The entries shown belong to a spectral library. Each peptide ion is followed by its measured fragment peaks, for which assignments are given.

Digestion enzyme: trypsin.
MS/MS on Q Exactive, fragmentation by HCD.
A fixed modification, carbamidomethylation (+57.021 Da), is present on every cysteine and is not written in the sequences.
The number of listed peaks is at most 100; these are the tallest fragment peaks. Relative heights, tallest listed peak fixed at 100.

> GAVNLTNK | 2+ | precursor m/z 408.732
  <p m="589.331" h="100"/> [y5]
  <p m="362.203" h="58"/> [y3]
  <p m="101.071" h="58"/> [a2]
  <p m="261.156" h="48"/> [y2]
  <p m="475.288" h="41"/> [y4]
  <p m="688.399" h="39"/> [y6]
  <p m="129.102" h="38"/> [y1-H2O]
  <p m="129.066" h="34"/> [b2]
  <p m="572.305" h="33"/> [y5-NH3]
  <p m="228.134" h="29"/> [b3]
  <p m="214.119" h="27"/> [int(VN)]
  <p m="147.113" h="19"/> [y1]
  <p m="200.139" h="17"/> [a3]
  <p m="175.119" h="17"/>
  <p m="136.076" h="15"/>
  <p m="183.113" h="15"/>
  <p m="143.118" h="15"/> [int(AV-CO)]
  <p m="226.118" h="12"/>
  <p m="244.129" h="12"/> [y2-NH3]
  <p m="130.087" h="9"/> [y1-NH3]
  <p m="484.271" h="9"/>
  <p m="254.151" h="9"/>
  <p m="311.170" h="8"/> [int(NLT-H2O)]
  <p m="425.260" h="8"/>
  <p m="345.176" h="8"/> [y3-NH3]
  <p m="329.181" h="8"/> [int(NLT)]
  <p m="457.275" h="7"/> [y4-H2O]
  <p m="197.127" h="7"/> [int(LT-H2O)]
  <p m="554.291" h="6"/>
  <p m="197.092" h="6"/>
  <p m="671.371" h="6"/> [y6-NH3]
  <p m="699.362" h="5"/>
  <p m="327.204" h="5"/> [int(VNL)]
  <p m="571.318" h="5"/> [y5-H2O]
  <p m="115.087" h="5"/>
  <p m="297.157" h="5"/>
  <p m="536.290" h="5"/>
  <p m="327.167" h="5"/>
  <p m="213.070" h="5"/>
  <p m="426.253" h="5"/>
  <p m="169.097" h="5"/>
  <p m="600.295" h="5"/>
  <p m="171.113" h="5"/> [int(AV)]
  <p m="535.290" h="5"/>
  <p m="216.098" h="5"/> [int(TN)]
  <p m="274.188" h="4"/>
  <p m="312.158" h="4"/>
  <p m="555.283" h="4"/>
  <p m="186.124" h="4"/> [int(VN-CO)]
  <p m="209.092" h="4"/>
  <p m="243.146" h="4"/> [y2-H2O]
  <p m="524.318" h="4"/>
  <p m="344.194" h="4"/> [y3-H2O]
  <p m="339.168" h="4"/>
  <p m="143.082" h="4"/>
  <p m="215.139" h="4"/> [int(LT)]
  <p m="443.226" h="3"/> [int(NLTN)]
  <p m="181.060" h="3"/>
  <p m="496.325" h="3"/>
  <p m="217.081" h="3"/>
  <p m="428.250" h="3"/> [int(VNLT)]
  <p m="559.326" h="3"/>
  <p m="670.387" h="3"/> [y6-H2O]
  <p m="458.262" h="3"/> [y4-NH3]
  <p m="241.155" h="3"/>
  <p m="278.143" h="3"/>
  <p m="241.063" h="3"/>
  <p m="393.214" h="3"/>
  <p m="198.087" h="3"/> [int(TN-H2O)]
  <p m="102.056" h="3"/>
  <p m="315.178" h="3"/>
  <p m="210.124" h="3"/> [b3-H2O]
  <p m="392.202" h="2"/>
  <p m="387.273" h="2"/>
  <p m="261.124" h="2"/>
  <p m="309.155" h="2"/>
  <p m="179.048" h="2"/>
  <p m="318.179" h="2"/>
  <p m="386.211" h="2"/>
  <p m="342.178" h="2"/> [b4]
  <p m="525.328" h="2"/>
  <p m="411.225" h="2"/>
  <p m="155.118" h="2"/>
  <p m="440.251" h="2"/>
  <p m="245.113" h="2"/>
  <p m="430.204" h="2"/>
  <p m="537.275" h="2"/>
  <p m="574.324" h="2"/>
  <p m="285.157" h="2"/> [int(AVN)]
  <p m="383.229" h="2"/>
  <p m="173.128" h="2"/>
  <p m="325.150" h="2"/> [b4-NH3]
  <p m="356.191" h="2"/>
  <p m="120.081" h="2"/>
  <p m="235.119" h="2"/>
  <p m="252.145" h="2"/>
  <p m="754.373" h="2"/>
  <p m="333.179" h="2"/>
  <p m="228.159" h="2"/>
  <p m="251.151" h="2"/>
Match confidence: 99%

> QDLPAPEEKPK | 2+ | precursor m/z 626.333
  <p m="895.486" h="100"/> [y8]
  <p m="244.093" h="77"/> [b2]
  <p m="727.399" h="74"/> [y6]
  <p m="210.025" h="62"/>
  <p m="816.447" h="43"/>
  <p m="357.178" h="40"/> [b3]
  <p m="484.238" h="36"/> [int(PEEK)]
  <p m="226.083" h="29"/> [b2-H2O]
  <p m="652.324" h="27"/>
  <p m="356.145" h="25"/> [int(PEE)]
  <p m="339.166" h="24"/> [b3-H2O]
  <p m="244.165" h="19"/> [y2]
  <p m="364.203" h="19"/> [y6 2+]
  <p m="178.053" h="19"/>
  <p m="617.324" h="16"/> [precursor-H2O 2+]
  <p m="169.098" h="15"/> [int(PA)]
  <p m="372.260" h="15"/> [y3]
  <p m="227.065" h="15"/> [b2-NH3]
  <p m="129.102" h="14"/> [y1-H2O]
  <p m="226.020" h="13"/>
  <p m="524.233" h="13"/> [int(PAPEE)]
  <p m="141.102" h="13"/> [int(PA-CO)]
  <p m="608.791" h="13"/>
  <p m="798.437" h="12"/> [y7]
  <p m="1008.568" h="11"/> [y9]
  <p m="181.061" h="11"/>
  <p m="555.273" h="10"/>
  <p m="217.138" h="10"/>
  <p m="204.114" h="10"/>
  <p m="101.072" h="9"/> [a1]
  <p m="193.333" h="9"/>
  <p m="123.988" h="8"/>
  <p m="198.088" h="8"/>
  <p m="813.269" h="8"/>
  <p m="261.153" h="7"/>
  <p m="240.133" h="7"/>
  <p m="294.147" h="7"/>
  <p m="119.922" h="7"/>
  <p m="130.062" h="7"/>
  <p m="372.103" h="7"/>
Match confidence: 99%